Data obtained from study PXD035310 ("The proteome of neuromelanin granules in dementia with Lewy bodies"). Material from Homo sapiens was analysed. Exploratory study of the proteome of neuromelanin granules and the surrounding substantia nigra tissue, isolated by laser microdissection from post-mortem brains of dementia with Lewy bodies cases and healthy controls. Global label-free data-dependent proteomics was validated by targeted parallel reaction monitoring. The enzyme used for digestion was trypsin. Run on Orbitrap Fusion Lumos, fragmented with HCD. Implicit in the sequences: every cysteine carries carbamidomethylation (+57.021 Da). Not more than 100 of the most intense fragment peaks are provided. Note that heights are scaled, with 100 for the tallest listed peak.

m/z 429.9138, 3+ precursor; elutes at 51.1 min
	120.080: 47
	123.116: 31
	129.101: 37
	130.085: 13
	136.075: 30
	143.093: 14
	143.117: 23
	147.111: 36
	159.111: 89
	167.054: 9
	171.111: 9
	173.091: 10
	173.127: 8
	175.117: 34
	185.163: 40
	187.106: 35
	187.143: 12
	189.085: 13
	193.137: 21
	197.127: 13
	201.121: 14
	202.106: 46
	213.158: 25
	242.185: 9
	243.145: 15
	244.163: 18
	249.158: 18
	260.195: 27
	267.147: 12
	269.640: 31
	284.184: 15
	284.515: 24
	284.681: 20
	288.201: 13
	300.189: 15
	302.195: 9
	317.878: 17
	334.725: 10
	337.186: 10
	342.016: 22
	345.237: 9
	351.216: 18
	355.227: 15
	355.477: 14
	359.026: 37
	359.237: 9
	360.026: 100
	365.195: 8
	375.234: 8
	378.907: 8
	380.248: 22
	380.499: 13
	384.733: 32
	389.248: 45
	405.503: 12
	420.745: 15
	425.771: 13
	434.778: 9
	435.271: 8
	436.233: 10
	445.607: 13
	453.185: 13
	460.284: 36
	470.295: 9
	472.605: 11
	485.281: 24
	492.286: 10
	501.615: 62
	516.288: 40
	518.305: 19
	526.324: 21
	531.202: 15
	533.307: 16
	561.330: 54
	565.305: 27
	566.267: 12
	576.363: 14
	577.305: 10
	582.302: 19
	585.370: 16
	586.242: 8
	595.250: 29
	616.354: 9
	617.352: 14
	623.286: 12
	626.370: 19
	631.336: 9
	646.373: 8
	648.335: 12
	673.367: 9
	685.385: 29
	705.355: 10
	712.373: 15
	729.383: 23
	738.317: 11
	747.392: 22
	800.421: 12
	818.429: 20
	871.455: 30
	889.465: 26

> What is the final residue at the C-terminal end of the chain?
Arginine (R)

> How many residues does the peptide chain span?
The peptide is 13 residues long.

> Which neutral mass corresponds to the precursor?
1286.720 Da, where the mass equals 3 times (m/z − 1.00728).

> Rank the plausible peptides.
SVLVAAGETATLR
Conf.: secure, 99%

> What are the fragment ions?
a2 159.111
y1 175.117
b2 187.106
y2 288.201
b3 300.189
y7-H2O++ 365.195
y3 389.248
y9-H2O++ 436.233
y4 460.284
b5 470.295
y5 561.330
y7-H2O 729.383
y7 747.392
y8-H2O 800.421
y8 818.429
y9-H2O 871.455
y9 889.465

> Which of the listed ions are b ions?
b2, b3 and b5.

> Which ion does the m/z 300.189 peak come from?
The peak at m/z 300.189 belongs to b3, i.e. the first 3 residues (SVL), charge 1+.